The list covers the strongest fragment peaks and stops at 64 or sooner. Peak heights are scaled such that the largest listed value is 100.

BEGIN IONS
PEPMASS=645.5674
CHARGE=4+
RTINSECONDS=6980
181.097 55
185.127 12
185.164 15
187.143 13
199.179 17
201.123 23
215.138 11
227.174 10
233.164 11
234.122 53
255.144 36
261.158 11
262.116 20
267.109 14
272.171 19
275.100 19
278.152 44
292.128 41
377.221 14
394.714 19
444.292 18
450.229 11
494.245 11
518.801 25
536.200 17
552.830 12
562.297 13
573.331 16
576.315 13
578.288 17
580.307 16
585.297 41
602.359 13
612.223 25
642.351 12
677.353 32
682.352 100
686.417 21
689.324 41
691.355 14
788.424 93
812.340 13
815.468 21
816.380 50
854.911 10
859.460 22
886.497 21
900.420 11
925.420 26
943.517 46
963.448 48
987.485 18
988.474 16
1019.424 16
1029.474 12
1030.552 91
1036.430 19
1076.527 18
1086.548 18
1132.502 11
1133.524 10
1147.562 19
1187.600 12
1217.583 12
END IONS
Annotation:
278.152: y2 +MK
377.221: y3 +V
518.801: y8(2+)
576.315: y9(2+) +D
682.352: y11(2+) +PN(deam)
854.911: y14(2+) +TED
292.128: b2 +YQ
275.100: b2-17
ID: YQLSIHETEDPN(deam)DNRYLLVMK
Assignment confidence: 0.85
Elemental formula: C113H175N29O38S; Backbone bonds with an ion: 7 of 20; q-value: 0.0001; Protein: Sodium/potassium-transporting ATPase subunit alpha-3 (Atp1a3, Q6PIC6); Residues: 478-498; Species: Mus musculus; Residues the ladder does not order: Y1-Q2, L3-E7, T8-D10, P11-N12, N14-L18, M20-K21

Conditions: Derived from Mus musculus. Conditions of this sample: treatment: proximity labeling with Lamp1 bait. Protease for the digest: trypsin. The mass spectrometer used was Q Exactive, with HCD as the fragmentation method.